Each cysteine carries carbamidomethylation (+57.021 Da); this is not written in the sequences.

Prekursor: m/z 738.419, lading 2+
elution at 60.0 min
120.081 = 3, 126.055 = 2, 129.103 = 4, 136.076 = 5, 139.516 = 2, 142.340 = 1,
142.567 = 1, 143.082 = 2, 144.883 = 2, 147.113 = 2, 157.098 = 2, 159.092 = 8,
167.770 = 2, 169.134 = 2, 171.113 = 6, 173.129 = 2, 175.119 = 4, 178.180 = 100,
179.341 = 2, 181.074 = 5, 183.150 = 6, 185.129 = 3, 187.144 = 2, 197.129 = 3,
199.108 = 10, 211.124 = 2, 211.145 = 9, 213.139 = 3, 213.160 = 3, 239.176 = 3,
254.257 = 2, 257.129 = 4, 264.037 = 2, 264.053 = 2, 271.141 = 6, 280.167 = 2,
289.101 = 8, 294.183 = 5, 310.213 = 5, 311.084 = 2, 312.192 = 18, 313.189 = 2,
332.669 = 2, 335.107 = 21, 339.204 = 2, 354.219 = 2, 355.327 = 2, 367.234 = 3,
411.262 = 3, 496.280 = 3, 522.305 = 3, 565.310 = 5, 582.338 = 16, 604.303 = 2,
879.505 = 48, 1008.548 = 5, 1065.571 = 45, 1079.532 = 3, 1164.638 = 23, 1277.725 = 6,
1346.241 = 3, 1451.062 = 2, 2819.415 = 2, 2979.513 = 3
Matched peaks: y1 +R 175.12, y6 582.34, y9 +PSI 879.51, y10 +Q(+0.98) 1008.55, y11 +G 1065.57, y12 +V 1164.64, y13 +I 1277.73, b2 +TP 199.11, b3 +I 312.19, b4 +V 411.26, y3-NH3 354.22, y6-NH3 565.31, b3-H2O 294.18, a2 171.11, int(VG-CO) 129.10, int(VG) 157.10, int(PV-CO) 169.13, int(PI-CO) 183.15, int(PV) 197.13, int(PI) 211.15, int(IV) 213.16, int(PIV) 310.21, int(PIVG) 367.23, int(PIVGQ(+0.98)) 496.28
Candidate peptides:
1. TPIVGQ(+0.98)PSIPGGPVR [99%]
PTMs: deamidation on Q6; Formula: C66H110N18O20; Matched intensity: 51%; Protein match: Alpha-2-HS-glycoprotein (AHSG, P12763); Position in protein: 334-348; Organism: Bos taurus; Order not shown by the fragments: T1-P2, P7-I9, P10-V14

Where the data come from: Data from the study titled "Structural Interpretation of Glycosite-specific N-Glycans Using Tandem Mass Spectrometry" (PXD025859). Conditions of this sample: organism: Mus musculus; material: brain; treatment: fucosidase. The enzyme used for digestion was trypsin. These are HCD spectra acquired on Orbitrap Fusion Lumos.